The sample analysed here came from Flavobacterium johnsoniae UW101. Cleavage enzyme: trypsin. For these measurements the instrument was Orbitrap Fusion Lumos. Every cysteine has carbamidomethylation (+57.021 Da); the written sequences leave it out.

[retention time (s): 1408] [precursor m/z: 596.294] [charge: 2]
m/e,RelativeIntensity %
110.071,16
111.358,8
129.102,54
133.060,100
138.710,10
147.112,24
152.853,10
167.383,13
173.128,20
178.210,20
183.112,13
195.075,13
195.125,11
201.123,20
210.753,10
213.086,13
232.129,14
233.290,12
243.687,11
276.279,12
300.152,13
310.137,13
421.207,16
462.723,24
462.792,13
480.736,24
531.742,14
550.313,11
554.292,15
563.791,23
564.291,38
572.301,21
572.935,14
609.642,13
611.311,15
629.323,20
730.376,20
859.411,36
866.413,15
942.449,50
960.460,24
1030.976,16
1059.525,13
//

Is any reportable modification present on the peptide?
The answer is no.

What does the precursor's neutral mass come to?
1190.573 Da; that is (m/z − 1.00728) times 2.

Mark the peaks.
y1 at 133.060 | b9-H2O at 942.449 | b8 at 859.411 | b9++ at 480.736 | b9 at 960.460 | b5 at 572.301 | int(SI) at 201.123 | int(SI-CO) at 173.128 | b7 at 730.376 | b6 at 629.323 | b8-H2O++ at 421.207 | b5-H2O at 554.292 | b6-H2O at 611.311 | y2 at 232.129 | b10 at 1059.525 | int(SI-H2O) at 183.112

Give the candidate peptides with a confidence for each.
- KNESIGTETVN (near certain, 99%)

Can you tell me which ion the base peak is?
The peak at m/z 133.060 is the ion y1, which here means the last residue (N), charge 1+.

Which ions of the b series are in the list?
b5, b6, b7, b8, b9 and b10.

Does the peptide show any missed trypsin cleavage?
The number of missed sites is 1: after K1.

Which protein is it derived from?
TonB-dependent receptor (Fjoh_2248, A5FHN6), residues 27 to 37.